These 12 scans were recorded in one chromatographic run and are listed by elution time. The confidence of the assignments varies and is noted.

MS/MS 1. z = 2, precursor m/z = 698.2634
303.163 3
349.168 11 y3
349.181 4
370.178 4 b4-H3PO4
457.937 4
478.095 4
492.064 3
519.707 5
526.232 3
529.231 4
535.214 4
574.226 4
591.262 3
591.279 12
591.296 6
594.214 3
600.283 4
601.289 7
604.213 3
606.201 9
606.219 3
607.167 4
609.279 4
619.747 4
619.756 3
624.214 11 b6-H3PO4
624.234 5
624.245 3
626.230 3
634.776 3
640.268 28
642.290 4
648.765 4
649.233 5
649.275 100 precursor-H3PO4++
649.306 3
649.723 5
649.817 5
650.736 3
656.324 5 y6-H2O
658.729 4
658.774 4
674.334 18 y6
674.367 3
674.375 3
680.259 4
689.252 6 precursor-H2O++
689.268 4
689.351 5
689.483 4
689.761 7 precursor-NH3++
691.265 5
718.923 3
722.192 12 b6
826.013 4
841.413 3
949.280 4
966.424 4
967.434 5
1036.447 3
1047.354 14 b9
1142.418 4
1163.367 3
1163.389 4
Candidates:
1) S(+79.97)RSGSS(+79.97)PEVDSK (uncertain)
2) SRS(+79.97)GSS(+79.97)PEVDSK (outside chance)
3) SRSGS(+79.97)S(+79.97)PEVDSK (outside chance)
4) S(+79.97)RSGS(+79.97)SPEVDSK (outside chance)
Neutral mass: 1394.512 Da

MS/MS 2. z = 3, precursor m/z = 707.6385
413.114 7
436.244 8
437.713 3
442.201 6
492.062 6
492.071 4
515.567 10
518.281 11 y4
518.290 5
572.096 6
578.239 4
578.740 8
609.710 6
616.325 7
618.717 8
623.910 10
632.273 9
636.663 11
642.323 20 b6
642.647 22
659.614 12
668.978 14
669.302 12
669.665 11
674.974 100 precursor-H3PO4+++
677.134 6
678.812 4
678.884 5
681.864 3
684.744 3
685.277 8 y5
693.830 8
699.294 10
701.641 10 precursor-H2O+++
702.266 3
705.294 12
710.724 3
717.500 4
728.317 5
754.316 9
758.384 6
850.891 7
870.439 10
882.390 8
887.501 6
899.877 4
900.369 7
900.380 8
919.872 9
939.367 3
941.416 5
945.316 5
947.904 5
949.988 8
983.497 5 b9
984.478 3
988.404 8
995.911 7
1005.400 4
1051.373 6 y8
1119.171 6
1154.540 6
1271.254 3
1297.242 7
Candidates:
1) VRPSSDLNNST(+79.97)GQS(+79.97)PHHK (favoured)
2) VRPSSDLNNS(+79.97)TGQS(+79.97)PHHK (outside chance)
Protein: MAP/microtubule affinity-regulating kinase 3 (MARK3, P27448)
Neutral mass: 2119.894 Da

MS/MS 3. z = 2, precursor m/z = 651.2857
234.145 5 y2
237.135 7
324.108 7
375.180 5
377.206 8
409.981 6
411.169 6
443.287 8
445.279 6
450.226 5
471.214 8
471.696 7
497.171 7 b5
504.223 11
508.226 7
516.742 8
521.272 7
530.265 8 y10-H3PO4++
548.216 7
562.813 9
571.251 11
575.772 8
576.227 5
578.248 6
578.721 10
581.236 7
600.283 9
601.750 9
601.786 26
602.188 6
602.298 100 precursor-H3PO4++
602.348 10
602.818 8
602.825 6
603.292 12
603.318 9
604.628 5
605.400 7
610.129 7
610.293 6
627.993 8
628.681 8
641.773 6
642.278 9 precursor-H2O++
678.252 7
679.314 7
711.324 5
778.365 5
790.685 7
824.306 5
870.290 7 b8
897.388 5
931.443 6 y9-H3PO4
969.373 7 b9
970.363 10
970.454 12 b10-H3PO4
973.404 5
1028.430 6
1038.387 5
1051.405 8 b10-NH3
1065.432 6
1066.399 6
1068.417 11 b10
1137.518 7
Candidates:
1) GSKGS(+79.97)EEDVVSK (probable)
2) GS(+79.97)KGSEEDVVSK (outside chance)
Mods: phosphorylation on S5
Protein: ORC ubiquitin ligase 1 (OBI1, Q5W0B1)
Neutral mass: 1300.557 Da

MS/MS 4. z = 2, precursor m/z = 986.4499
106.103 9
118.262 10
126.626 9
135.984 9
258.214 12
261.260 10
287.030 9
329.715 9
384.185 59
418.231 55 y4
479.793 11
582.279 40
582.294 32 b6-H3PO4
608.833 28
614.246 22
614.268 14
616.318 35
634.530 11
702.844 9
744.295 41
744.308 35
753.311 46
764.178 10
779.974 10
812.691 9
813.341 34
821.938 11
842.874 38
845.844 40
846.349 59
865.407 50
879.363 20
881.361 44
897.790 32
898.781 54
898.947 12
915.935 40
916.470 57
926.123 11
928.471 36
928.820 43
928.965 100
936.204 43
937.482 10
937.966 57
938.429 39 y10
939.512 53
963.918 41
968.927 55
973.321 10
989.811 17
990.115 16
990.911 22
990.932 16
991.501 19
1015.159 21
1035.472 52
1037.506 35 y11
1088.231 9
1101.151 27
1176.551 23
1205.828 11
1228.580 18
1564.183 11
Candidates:
1) KDAPTS(+79.97)PASVASSSSTPSSK (outside chance)
2) KDAPT(+79.97)SPASVASSSSTPSSK (outside chance)
3) KDAPTSPAS(+79.97)VASSSSTPSSK (outside chance)
Neutral mass: 1970.885 Da

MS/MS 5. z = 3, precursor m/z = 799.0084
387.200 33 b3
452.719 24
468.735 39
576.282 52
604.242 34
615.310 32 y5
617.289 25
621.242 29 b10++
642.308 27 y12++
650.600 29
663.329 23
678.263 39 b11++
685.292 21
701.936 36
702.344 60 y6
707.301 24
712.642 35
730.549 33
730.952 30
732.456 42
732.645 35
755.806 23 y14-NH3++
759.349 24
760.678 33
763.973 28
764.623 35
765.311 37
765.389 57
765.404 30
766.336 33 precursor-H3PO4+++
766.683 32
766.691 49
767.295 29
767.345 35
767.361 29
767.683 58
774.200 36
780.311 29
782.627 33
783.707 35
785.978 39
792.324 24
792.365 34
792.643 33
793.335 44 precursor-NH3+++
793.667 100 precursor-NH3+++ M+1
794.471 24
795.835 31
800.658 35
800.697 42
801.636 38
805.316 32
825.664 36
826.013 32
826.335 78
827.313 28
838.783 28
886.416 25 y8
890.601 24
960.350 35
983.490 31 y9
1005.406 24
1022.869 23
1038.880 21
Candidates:
1) RTEARSS(+79.97)DEENGPPSSPDLDR (uncertain)
2) RTEARS(+79.97)SDEENGPPSSPDLDR (outside chance)
3) RT(+79.97)EARSSDEENGPPSSPDLDR (outside chance)
Protein: Proline-rich AKT1 substrate 1 (AKT1S1, Q96B36)
Neutral mass: 2394.003 Da

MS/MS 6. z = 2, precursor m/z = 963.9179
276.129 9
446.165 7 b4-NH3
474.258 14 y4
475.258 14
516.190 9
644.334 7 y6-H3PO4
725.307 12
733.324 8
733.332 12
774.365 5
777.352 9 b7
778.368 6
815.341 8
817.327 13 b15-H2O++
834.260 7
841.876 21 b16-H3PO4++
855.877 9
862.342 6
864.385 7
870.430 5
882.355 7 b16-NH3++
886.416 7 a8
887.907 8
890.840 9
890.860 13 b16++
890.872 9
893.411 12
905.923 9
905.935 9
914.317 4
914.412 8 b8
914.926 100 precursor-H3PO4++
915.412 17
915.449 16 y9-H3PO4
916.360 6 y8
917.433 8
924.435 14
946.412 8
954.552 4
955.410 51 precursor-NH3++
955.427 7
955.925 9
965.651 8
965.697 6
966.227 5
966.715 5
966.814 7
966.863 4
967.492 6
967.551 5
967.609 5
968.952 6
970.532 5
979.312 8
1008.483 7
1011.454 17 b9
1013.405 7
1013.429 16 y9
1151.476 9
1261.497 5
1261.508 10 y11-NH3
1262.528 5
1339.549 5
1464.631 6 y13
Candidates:
1) NSNFSVQHPSSTS(+79.97)PTEK (favoured)
2) NSNFSVQHPS(+79.97)STSPTEK (outside chance)
3) NSNFSVQHPSS(+79.97)TSPTEK (outside chance)
4) NSNFSVQHPSST(+79.97)SPTEK (outside chance)
Protein: DNA excision repair protein ERCC-6 (ERCC6, Q03468)
Neutral mass: 1925.821 Da

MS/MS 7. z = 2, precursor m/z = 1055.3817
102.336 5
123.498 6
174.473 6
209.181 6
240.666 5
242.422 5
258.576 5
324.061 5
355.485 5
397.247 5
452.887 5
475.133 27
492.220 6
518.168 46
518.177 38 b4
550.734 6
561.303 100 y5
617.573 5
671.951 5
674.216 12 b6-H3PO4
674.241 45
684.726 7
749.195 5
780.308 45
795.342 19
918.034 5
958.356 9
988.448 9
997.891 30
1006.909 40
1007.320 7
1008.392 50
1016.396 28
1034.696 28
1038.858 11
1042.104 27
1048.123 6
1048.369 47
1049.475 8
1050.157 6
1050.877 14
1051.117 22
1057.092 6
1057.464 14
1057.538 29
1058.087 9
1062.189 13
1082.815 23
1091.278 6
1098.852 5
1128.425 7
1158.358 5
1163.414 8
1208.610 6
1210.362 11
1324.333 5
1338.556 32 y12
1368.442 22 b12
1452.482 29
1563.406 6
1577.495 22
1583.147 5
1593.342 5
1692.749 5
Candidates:
1) MPC(+57.02)ESS(+79.97)PPESADT(+79.97)PTSTR (outside chance)
2) MPC(+57.02)ESS(+79.97)PPES(+79.97)ADTPTSTR (outside chance)
3) MPC(+57.02)ES(+79.97)SPPESADT(+79.97)PTSTR (outside chance)
4) MPC(+57.02)ES(+79.97)SPPES(+79.97)ADTPTSTR (outside chance)
Neutral mass: 2108.749 Da

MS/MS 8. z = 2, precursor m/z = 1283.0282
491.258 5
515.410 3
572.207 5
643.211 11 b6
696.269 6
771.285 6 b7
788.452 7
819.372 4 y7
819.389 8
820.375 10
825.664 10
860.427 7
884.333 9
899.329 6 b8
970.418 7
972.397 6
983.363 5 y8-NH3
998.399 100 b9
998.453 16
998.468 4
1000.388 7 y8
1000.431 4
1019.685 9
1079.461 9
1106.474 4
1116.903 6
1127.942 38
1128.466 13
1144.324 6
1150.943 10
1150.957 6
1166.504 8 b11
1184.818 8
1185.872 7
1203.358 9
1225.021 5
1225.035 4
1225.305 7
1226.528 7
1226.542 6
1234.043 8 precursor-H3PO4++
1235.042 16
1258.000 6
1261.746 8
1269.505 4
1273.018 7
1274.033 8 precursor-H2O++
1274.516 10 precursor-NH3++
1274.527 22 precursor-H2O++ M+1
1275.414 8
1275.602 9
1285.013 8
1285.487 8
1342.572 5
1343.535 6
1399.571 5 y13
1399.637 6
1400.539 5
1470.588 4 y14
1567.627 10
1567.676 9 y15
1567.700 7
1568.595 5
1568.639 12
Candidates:
1) (-17.03)-QENC(+57.02)GAQQVPAGPGTST(+79.97)PPSS(+79.97)PVR (favoured)
2) (-17.03)-QENC(+57.02)GAQQVPAGPGTST(+79.97)PPS(+79.97)SPVR (outside chance)
3) (-17.03)-QENC(+57.02)GAQQVPAGPGTSTPPS(+79.97)S(+79.97)PVR (outside chance)
Protein: tRNA-dihydrouridine(47) synthase [NAD(P)(+)]-like (DUS3L, Q96G46)
Neutral mass: 2564.042 Da

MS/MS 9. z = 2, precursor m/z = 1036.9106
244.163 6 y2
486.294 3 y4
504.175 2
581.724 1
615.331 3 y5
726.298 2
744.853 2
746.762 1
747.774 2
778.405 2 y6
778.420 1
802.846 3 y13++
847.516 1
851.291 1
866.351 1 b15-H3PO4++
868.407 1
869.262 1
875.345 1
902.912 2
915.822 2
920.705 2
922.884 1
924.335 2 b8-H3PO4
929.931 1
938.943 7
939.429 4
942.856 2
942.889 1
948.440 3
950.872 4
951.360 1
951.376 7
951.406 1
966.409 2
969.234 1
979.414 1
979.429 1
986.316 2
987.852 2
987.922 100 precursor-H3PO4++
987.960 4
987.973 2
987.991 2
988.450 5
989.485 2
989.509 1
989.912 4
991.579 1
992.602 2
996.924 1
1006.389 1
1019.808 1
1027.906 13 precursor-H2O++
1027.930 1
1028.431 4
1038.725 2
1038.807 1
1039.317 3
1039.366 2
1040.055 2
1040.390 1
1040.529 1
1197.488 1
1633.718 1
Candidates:
1) T(+79.97)ASETRS(+79.97)EGSEYEEIPK (outside chance)
2) TAS(+79.97)ETRS(+79.97)EGSEYEEIPK (outside chance)
3) TAS(+79.97)ETRSEGS(+79.97)EYEEIPK (outside chance)
4) T(+79.97)ASETRSEGS(+79.97)EYEEIPK (outside chance)
Neutral mass: 2071.807 Da

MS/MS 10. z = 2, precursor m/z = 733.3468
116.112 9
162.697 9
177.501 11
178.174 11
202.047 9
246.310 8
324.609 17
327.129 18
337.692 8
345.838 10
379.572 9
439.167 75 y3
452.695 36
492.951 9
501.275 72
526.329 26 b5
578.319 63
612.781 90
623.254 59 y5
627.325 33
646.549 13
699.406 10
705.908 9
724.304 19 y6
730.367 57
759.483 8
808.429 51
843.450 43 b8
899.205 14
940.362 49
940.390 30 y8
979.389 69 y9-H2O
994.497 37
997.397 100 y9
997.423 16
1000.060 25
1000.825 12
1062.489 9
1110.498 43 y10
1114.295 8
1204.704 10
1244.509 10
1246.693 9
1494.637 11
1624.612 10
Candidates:
1) ELILGSETPSS(+79.97)PR (uncertain)
2) ELILGSETPS(+79.97)SPR (outside chance)
Protein: Adrenocortical dysplasia protein homolog (ACD, Q96AP0)
Neutral mass: 1464.679 Da

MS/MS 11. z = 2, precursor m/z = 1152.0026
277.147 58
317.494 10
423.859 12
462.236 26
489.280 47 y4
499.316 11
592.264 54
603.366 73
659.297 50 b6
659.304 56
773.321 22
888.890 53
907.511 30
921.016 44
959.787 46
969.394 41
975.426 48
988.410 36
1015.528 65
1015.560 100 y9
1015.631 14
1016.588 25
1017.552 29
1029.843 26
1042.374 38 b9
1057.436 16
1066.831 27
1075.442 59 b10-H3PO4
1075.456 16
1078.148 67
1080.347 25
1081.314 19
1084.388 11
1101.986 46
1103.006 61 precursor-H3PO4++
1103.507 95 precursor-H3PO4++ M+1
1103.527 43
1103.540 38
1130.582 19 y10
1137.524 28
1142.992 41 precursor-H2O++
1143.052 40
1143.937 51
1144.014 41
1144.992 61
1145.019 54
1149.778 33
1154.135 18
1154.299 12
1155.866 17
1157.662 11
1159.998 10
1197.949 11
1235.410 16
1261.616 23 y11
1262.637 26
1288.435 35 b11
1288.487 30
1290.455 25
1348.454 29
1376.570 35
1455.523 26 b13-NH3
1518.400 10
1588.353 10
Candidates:
1) TSQLNDSS(+79.97)EMDPSTQISLNR (uncertain)
2) TSQLNDS(+79.97)SEMDPSTQISLNR (outside chance)
3) T(+79.97)SQLNDSSEMDPSTQISLNR (outside chance)
Protein: TBC1 domain family member 31 (TBC1D31, Q96DN5)
Neutral mass: 2301.991 Da

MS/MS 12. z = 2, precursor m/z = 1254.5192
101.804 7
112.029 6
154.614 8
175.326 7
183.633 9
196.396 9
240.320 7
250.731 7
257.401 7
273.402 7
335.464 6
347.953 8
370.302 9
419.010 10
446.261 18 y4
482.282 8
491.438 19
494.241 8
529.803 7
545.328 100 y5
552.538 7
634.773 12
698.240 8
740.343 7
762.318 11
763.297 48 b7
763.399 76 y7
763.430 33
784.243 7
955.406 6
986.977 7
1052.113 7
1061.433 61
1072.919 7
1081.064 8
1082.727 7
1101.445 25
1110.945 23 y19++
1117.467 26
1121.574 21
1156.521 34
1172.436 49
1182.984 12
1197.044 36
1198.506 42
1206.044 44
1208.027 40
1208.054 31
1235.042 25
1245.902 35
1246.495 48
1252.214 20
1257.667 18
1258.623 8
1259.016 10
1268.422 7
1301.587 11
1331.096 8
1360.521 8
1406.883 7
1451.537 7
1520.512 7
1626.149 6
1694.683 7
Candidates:
1) SSLSNC(+57.02)NSDS(+79.97)EQENISMVEGLK (outside chance)
2) S(+79.97)SLSNC(+57.02)NSDSEQENISMVEGLK (outside chance)
3) SSLSNC(+57.02)NS(+79.97)DSEQENISMVEGLK (outside chance)
Neutral mass: 2507.024 Da

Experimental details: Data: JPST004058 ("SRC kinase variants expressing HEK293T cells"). Organism: Homo sapiens. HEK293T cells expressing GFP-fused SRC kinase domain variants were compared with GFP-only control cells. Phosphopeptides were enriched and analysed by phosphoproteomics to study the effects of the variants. Lysate digested with EasyPep Mini kit; phosphopeptides enriched with High-Select TiO2 kit; LC-MS/MS. Sample details: strain: HEK293T; material: cell lysate; extract: TiO2 phosphopeptide enrichment; genotype: GFP only (control). Protein digestion was performed with trypsin.